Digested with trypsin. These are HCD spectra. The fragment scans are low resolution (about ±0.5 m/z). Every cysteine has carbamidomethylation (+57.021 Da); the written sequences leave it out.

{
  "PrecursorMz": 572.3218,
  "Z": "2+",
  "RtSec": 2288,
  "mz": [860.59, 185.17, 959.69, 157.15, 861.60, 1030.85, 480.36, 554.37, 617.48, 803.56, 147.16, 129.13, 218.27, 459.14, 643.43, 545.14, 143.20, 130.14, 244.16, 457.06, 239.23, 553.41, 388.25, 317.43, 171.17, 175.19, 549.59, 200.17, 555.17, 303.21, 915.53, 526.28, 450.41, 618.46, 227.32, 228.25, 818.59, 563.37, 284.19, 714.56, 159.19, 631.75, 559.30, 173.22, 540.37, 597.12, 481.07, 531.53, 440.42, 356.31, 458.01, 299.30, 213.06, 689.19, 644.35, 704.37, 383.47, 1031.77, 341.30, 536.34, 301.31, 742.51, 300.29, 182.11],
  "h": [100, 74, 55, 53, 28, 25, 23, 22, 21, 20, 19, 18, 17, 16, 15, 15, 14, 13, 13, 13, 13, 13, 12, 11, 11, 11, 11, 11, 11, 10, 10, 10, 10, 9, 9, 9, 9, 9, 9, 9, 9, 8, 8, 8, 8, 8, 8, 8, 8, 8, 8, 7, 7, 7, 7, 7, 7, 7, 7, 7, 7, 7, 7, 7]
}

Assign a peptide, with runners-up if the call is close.
IAVGGESAAAVAK
Assignment confidence: firm

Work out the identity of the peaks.
y1 = 147.16, y2 = 218.27, y3 = 317.43, y4 = 388.25, y7 = 617.48, y9 = 803.56, y10 = 860.59, y11 = 959.69, y11++ = 480.36, y12 = 1030.85, b2 = 185.17, b3 = 284.19, b4 = 341.30, y1-H2O = 129.13, y2-H2O = 200.17, y3-H2O = 299.30, a2 = 157.15, precursor-H2O++ = 563.37, y7 iso1 = 618.46, y10 iso1 = 861.60, y12 iso1 = 1031.77

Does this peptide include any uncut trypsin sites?
No missed cleavages.

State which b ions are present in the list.
b2, b3 and b4.